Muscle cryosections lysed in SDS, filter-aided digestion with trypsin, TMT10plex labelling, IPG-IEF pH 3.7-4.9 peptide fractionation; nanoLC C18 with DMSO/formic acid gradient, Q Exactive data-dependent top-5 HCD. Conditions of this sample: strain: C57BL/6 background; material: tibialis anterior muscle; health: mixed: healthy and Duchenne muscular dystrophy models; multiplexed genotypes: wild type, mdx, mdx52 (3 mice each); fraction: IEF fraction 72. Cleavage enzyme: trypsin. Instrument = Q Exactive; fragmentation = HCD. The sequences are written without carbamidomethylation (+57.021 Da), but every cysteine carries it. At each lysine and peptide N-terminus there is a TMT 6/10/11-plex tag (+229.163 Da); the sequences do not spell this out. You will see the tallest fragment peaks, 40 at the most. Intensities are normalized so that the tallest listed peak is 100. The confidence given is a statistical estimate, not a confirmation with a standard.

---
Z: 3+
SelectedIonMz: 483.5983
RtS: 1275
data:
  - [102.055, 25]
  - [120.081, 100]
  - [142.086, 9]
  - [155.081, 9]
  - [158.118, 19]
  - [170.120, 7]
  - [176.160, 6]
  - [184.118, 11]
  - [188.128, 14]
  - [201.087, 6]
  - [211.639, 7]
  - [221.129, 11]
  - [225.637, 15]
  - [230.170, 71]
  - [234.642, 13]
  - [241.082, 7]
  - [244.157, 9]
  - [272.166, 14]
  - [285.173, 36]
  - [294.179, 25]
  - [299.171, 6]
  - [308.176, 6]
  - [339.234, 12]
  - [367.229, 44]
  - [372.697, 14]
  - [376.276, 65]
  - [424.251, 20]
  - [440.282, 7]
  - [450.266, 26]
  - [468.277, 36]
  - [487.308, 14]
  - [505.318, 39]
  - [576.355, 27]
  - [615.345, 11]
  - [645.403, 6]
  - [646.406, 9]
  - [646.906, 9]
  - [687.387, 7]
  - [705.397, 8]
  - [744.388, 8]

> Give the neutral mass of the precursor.
1447.773 Da, i.e. (m/z − 1.00728) × 3.

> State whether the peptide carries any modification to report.
No.

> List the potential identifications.
HTFEEAEK (confidence 99%)

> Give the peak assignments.
376.276 is y1+, 505.318 is y2+, 576.355 is y3+, 705.397 is y4+, 367.229 is b1+, 184.118 is b1++, 468.277 is b2+, 234.642 is b2++, 615.345 is b3+, 308.176 is b3++, 744.388 is b4+, 372.697 is b4++, 487.308 is y2-H2O+, 244.157 is y2-H2O++, 687.387 is y4-H2O+, 450.266 is b2-H2O+, 225.637 is b2-H2O++, 299.171 is b3-H2O++, 339.234 is a1+, 440.282 is a2+, 201.087 is int EA, 102.055 is imm(E), 120.081 is imm(F), 230.170 is intact tag

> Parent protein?
Serine/threonine-protein kinase mTOR (Mtor, Q9JLN9), residues 236 to 243.

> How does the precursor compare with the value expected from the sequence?
The calculated m/z comes out at 483.5977, for an error of +1.2 ppm.